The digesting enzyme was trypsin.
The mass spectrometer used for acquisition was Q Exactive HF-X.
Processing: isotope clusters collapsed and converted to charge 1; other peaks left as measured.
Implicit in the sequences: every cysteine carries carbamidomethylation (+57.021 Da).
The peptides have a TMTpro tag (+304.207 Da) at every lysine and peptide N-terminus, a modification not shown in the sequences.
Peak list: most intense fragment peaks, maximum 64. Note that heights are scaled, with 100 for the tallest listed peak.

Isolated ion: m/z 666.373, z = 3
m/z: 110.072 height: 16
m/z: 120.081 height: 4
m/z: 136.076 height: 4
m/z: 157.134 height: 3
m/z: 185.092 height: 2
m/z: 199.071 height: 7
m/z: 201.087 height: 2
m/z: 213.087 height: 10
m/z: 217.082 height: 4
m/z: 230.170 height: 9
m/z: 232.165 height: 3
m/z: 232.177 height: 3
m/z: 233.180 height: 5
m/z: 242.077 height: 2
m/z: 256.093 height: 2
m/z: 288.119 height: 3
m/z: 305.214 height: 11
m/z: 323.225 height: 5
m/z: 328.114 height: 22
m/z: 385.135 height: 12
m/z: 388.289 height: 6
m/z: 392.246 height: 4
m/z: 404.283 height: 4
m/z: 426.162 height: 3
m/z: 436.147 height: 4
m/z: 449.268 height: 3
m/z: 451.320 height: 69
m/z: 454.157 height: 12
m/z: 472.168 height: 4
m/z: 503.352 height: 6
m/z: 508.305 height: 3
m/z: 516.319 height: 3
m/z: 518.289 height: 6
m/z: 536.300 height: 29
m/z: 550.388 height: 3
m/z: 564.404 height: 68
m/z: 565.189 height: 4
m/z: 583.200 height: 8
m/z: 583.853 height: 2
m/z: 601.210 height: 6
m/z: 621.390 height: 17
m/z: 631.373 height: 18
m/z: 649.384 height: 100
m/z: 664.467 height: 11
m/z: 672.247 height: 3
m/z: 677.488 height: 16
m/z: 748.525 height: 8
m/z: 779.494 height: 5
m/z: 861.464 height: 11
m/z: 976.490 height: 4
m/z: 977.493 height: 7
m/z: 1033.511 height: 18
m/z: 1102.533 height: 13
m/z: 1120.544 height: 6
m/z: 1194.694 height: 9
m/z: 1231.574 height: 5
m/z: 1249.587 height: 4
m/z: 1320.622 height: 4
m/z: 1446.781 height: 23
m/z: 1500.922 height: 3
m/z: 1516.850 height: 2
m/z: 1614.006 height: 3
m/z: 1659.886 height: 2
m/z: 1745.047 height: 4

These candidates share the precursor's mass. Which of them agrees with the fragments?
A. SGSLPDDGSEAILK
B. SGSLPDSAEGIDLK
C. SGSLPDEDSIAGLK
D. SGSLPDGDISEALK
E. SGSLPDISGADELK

A, SGSLPDDGSEAILK. Match counts for b and y ions: 14 for A, 7 for B, 7 for C, 8 for D and 7 for E.

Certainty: very strong, 99%
Fragment ions: 185.092 PD-CO internal; 199.071 SE-H2O internal; 201.087 EA internal; 213.087 PD internal; 217.082 SE internal; 288.119 SEA internal; 305.214 whole tag; 328.114 PDD internal; 385.135 PDDG internal; 392.246 b1; 449.268 b2; 451.320 y1; 472.168 PDDGS internal; 508.305 a3; 518.289 b3-H2O; 536.300 b3; 564.404 y2; 601.210 PDDGSE internal; 621.390 a4; 631.373 b4-H2O; 649.384 b4; 677.488 y3; 748.525 y4; 861.464 b6; 976.490 b7; 1033.511 b8; 1102.533 b9-H2O; 1120.544 b9; 1231.574 b10-H2O; 1249.587 b10; 1320.622 b11